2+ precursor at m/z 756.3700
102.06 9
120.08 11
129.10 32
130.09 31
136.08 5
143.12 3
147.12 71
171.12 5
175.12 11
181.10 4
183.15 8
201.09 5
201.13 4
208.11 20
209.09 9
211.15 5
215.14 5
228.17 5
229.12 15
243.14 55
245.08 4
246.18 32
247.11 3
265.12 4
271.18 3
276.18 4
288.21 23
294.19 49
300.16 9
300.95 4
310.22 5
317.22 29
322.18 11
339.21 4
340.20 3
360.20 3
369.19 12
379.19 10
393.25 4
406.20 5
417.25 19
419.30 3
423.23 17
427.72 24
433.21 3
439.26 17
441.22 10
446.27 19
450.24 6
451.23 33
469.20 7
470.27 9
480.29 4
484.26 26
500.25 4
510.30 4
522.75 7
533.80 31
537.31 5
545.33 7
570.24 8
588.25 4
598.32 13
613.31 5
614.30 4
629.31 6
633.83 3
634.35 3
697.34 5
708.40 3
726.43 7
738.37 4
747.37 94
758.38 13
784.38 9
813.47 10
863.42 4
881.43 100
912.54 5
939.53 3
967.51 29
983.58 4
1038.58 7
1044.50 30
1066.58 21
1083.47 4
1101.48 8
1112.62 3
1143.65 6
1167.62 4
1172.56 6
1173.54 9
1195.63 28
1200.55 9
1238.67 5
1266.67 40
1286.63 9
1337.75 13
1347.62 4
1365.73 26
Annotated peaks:
- 102.06: Imm-E
- 120.08: Imm-F
- 129.10: y1-H2O+
- 130.09: y1-NH3+
- 136.08: Imm-Y
- 147.12: y1+
- 183.15: internal-PL-CO
- 208.11: b2-H2O+
- 209.09: b2-NH3+
- 211.15: internal-PL
- 215.14: internal-LE-CO
- 243.14: internal-LE
- 276.18: y2-H2O+
- 294.19: y2+
- 322.18: b3-NH3+
- 339.21: b3+
- 393.25: y3+
- 406.20: internal-LEY
- 441.22: y8++
- 450.24: b4-H2O+
- 451.23: b4-NH3+
- 480.29: y4+
- 522.75: y9++
- 537.31: y5+
- 588.25: internal-PSC(cam)GSV
- 613.31: b5-H2O+
- 697.34: y6+
- 747.37: prec-H2O++
- 784.38: y7+
- 863.42: y8-H2O+
- 881.43: y8+
- 1044.50: y9+
- 1101.48: b10-H2O+
- 1173.54: y10+
- 1200.55: b11-H2O+
- 1286.63: y11+
- 1347.62: b12-H2O+
Best candidate: QPLEYPSC(cam)GSVFK
Assignment confidence: 0.90
Modifications: carbamidomethylation on C8
Calculated monoisotopic mass: 1510.7126 Da
Backbone bonds with an ion: 11 of 12
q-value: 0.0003
Order not shown by the fragments: Q1-P2

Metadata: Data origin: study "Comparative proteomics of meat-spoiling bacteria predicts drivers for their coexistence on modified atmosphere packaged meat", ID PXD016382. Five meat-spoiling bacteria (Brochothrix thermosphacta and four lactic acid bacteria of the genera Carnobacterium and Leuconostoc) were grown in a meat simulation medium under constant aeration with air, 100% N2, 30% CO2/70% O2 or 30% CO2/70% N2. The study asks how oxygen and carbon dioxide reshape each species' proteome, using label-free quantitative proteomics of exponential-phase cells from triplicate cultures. Proteolysis: trypsin. Data were collected with HCD fragmentation on Q Exactive HF-X.